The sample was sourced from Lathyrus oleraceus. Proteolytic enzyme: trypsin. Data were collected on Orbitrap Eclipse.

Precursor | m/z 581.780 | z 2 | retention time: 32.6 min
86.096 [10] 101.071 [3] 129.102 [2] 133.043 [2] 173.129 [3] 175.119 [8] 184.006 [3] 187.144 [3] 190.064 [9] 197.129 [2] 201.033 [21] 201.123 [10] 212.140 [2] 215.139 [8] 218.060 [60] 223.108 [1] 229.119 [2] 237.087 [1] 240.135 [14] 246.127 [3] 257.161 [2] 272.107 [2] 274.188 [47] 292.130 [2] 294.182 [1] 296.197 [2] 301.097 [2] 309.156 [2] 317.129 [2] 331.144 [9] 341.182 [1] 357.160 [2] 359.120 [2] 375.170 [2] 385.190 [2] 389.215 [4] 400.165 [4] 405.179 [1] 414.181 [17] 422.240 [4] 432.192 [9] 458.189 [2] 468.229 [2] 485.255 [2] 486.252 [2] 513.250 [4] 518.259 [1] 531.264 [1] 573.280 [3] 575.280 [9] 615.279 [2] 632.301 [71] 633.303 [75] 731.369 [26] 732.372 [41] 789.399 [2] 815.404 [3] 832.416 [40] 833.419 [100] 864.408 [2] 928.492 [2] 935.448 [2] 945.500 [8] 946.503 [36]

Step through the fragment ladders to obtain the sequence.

With m/z 581.780 and charge 2+, the precursor has a neutral mass of 1161.545 Da.

The y series goes from the C-terminus, and its starting value is water plus a proton (19.018):
y1 175.119: +156.101 = R
y2 274.188: +99.069 = V
y3 389.215: +115.027 = D
y4 518.259: +129.044 = E
y5 575.280: +57.021 = G
y6 632.301: +57.021 = G
y7 731.369: +99.068 = V
y8 832.416: +101.047 = T
y9 945.500: +113.084 = L/I
Delta mass, final y ion to intact peptide (MH+): 217.05 = a gap (could be C(+57.02) + G, in either order)

Here is the b series, read from the N-terminus and starting from a proton (1.007):
b2 218.060: +217.053 = a gap (could be C(+57.02) + G, in either order)
b3 331.144: +113.084 = L/I
b4 432.192: +101.048 = T
b5 531.264: +99.072 = V

Result: [217.053 Da]LTVGGEDVR, incomplete where a mass is shown. Read L as L or I.

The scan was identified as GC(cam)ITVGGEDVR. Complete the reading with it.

GC(cam) weighs 217.052, for the gap of 217.053.
Calculated mass 1161.545 Da; observed 1161.545 Da.

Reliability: 99%
Annotated peaks:
| m/z | ion |
|---|---|
| 86.10 | Imm-L/I |
| 133.04 | Imm-C(cam) |
| 173.13 | internal-TV-CO |
| 175.12 | y1 |
| 187.14 | internal-IT-CO |
| 190.06 | a2 |
| 197.13 | internal-IT-H2O |
| 201.12 | internal-TV |
| 215.14 | internal-IT |
| 218.06 | b2 |
| 257.16 | y2-NH3 |
| 274.19 | y2 |
| 331.14 | b3 |
| 357.16 | internal-C(cam)IT-H2O |
| 359.12 | internal-GGED |
| 375.17 | internal-C(cam)IT |
| 389.22 | y3 |
| 414.18 | b4-H2O |
| 432.19 | b4 |
| 513.25 | b5-H2O |
| 518.26 | y4 |
| 531.26 | b5 |
| 575.28 | y5 |
| 615.28 | y6-NH3 |
| 632.30 | y6 |
| 731.37 | y7 |
| 832.42 | y8 |
| 945.50 | y9 |